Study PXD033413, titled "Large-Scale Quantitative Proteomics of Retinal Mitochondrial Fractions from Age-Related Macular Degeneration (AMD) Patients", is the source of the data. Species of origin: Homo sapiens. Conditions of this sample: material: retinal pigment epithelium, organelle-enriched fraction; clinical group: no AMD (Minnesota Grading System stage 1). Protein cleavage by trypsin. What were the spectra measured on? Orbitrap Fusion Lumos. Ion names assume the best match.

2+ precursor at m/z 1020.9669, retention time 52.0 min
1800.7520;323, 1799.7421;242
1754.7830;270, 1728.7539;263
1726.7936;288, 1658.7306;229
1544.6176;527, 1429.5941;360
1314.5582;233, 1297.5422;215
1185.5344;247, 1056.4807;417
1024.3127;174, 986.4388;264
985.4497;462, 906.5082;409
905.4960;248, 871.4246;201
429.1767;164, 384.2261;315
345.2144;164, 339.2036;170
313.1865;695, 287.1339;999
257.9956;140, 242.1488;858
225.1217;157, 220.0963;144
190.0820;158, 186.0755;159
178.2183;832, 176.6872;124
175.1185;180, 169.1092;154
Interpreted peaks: 190.0820 = y2 +GN, 287.1339 = y3 +P, 871.4246 = y8, 1185.5344 = y12, 1314.5582 = y13 +E, 1429.5941 = y14 +D, 1544.6176 = y15 +D, 1728.7539 = y17 +AL, 242.1488 = b2 +LQ, 313.1865 = b3 +A, 384.2261 = b4 +A, 985.4497 = b9, 1056.4807 = b10 +A, 1754.7830 = b17, 1297.5422 = y13-NH3, 225.1217 = b2-NH3, 1726.7936 = a17, 429.1767 = internal PAME
Proposed peptides:
- LQAALDDEEAGGRPAMEPGN (confidence 99%)
Modified residues: none
Calculated monoisotopic mass: 2039.9218 Da
Mass error: -1.3 ppm
Intensity explained: 63%
Cleavage: one end was not made by the enzyme